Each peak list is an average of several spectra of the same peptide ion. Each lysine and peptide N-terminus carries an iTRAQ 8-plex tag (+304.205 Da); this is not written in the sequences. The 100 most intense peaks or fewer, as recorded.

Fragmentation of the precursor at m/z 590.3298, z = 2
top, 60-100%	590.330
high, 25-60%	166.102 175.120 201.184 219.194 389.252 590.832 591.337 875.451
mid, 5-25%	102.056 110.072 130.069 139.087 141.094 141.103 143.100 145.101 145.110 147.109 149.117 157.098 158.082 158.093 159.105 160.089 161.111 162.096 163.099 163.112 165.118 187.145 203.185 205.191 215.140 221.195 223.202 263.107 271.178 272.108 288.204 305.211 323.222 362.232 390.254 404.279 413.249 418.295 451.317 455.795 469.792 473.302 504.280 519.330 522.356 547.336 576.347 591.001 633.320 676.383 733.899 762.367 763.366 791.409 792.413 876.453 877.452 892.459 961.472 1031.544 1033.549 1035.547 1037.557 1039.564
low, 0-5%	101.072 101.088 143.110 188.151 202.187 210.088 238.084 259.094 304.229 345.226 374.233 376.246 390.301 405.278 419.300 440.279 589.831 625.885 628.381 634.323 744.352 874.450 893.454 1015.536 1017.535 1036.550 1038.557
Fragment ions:
ion	m/z
y1 +R	175.120
y2 +L	288.204
y3 +T	389.252
y4 +D	504.280
y5 +E	633.320
y6 +E	762.367
b1 +L	418.295
b2 +E	547.336
b3 +E	676.383
b4 +D	791.409
b5 +T	892.459
y1-17	158.093
y2-17	271.178
y6-18	744.352
b5-18	874.450
a1	390.301
p^2	590.330
immonium E	102.056
cleaved tag	305.211
y3 M+1	390.254
b1 M+1	419.300
p^2 M+1	590.832
p^2 M+2	591.337
y5 M+1	634.323
y6 M+1	763.366
b4 M+1	792.413
b5 M+1	893.454
Sequence: LEEDTLR
Conf.: very strong, 99%
PTMs: only the fixed ones; Theoretical neutral mass: 1178.6450 Da; Bonds covered: 6 of 6

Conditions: The sample analysed here came from Escherichia coli. The peptide ions were fragmented by HCD.